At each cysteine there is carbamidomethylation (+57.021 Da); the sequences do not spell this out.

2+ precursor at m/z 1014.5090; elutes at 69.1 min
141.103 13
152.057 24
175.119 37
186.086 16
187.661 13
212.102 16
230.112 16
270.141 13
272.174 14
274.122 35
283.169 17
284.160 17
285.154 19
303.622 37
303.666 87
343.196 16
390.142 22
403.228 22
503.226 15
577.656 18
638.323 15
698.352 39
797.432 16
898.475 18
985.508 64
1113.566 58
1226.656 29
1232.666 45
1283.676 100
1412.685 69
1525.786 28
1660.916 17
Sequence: LCTQLEGLQSTVTGHVER
Confidence: very strong, 99%
Competing matches: none
PTMs: only the fixed ones | Formula: C84H142N26O30S | Calculated monoisotopic mass: 2027.0106 Da | Error: -3.5 ppm | Matched intensity: 62% | Backbone bonds with an ion: 12 of 17 | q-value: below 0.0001 | Species: Homo sapiens | Observed mass: 2027.003 Da | Stretches of unproven order: L1-C2, T3-Q4, T13-H15, V16-E17
Fragment annotation:
175.119  y1
212.102  internal TQ-H2O
230.112  internal TQ
274.122  b2
343.196  internal TQL
390.142  internal CTQ
403.228  y3
503.226  b4
698.352  y6
797.432  y7
898.475  y8
985.508  y9
1113.566  y10
1226.656  y11
1283.676  y12
1412.685  y13
1525.786  y14

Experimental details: Organisms in this study: Caenorhabditis elegans and Homo sapiens. The digest was prepared with trypsin. Acquisition details: instrument Q Exactive HF, fragmentation HCD.